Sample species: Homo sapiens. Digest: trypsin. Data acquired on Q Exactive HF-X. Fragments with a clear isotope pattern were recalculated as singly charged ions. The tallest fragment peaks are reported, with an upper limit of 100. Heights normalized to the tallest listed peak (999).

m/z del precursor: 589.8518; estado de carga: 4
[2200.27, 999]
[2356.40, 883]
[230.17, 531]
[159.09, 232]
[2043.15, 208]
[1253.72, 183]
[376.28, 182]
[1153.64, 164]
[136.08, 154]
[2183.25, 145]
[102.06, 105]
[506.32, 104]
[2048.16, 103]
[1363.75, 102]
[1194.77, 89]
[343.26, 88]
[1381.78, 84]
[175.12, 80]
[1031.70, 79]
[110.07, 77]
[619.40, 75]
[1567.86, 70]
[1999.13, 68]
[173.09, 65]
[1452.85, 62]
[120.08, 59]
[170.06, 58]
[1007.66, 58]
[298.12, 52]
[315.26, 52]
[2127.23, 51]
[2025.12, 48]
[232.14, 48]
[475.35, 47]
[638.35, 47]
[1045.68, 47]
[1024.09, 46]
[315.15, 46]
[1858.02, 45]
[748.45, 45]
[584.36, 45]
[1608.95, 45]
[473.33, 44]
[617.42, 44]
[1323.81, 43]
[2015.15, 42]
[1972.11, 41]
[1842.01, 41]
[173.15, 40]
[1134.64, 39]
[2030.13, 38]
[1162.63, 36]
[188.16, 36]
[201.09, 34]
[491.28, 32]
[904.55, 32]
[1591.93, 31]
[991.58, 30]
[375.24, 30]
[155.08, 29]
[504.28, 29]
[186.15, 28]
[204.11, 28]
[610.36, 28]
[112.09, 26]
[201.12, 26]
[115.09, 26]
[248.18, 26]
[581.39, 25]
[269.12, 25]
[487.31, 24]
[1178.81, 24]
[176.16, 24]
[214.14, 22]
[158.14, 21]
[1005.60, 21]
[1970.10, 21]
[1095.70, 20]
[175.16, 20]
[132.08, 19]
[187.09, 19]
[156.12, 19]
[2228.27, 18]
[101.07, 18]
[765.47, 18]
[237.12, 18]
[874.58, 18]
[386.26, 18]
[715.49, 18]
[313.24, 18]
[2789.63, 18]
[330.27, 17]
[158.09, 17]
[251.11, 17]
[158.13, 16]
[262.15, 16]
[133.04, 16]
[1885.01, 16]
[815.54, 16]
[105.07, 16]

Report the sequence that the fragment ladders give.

The precursor sits at m/z 589.8518 with charge 4+, so the neutral mass is 2355.378 Da.

For the y series, read from the C-terminus and start from water plus a proton (19.018):
y1 376.28: +357.26 = K(+229.16)
y3 617.42: +241.14 = possibly L/I + Q (order not shown)
y5 1031.70: +414.28 = possibly G + K(+229.16) (order not shown)
y6 1194.77: +163.07 = Y
y7 1323.81: +129.04 = E
y8 1452.85: +129.04 = E
y9 1608.95: +156.10 = R
Step from the last y ion to MH+: 747.44 = an unresolved gap

Starting from a proton (1.007), the b series reads from the N-terminus:
b1 343.26: +342.25 = L/I with the terminal +229.16
b2 506.32: +163.06 = Y
b3 619.40: +113.08 = L/I
b4 748.45: +129.05 = E
b5 904.55: +156.10 = R
b7 1162.63: +258.08 = maybe E + E

Partial sequence: [TMT6plex]-LYLEREEY[414.28][241.14]K[TMT6plex]. Any L could be I.

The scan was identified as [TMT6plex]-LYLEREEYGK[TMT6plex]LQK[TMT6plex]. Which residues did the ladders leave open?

414.28: GK[TMT6plex], 414.279 by calculation
241.14: LQ, 241.143 by calculation
Whole peptide: calculated 2355.377 Da, measured 2355.378.

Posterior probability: 0.99
Fragment matches: {"101.07": "imm. Q", "102.06": "imm. E", "112.09": "imm. R-17", "136.08": "imm. Y", "230.17": "intact tag", "315.26": "a1", "343.26": "b1", "376.28": "y1", "487.31": "y2-17", "506.32": "b2", "617.42": "y3", "619.40": "b3", "748.45": "b4", "904.55": "b5", "1031.70": "y5", "1134.64": "a7", "1162.63": "b7", "1194.77": "y6", "1323.81": "y7", "1452.85": "y8", "1591.93": "y9-17", "1608.95": "y9", "2356.40": "precursor"}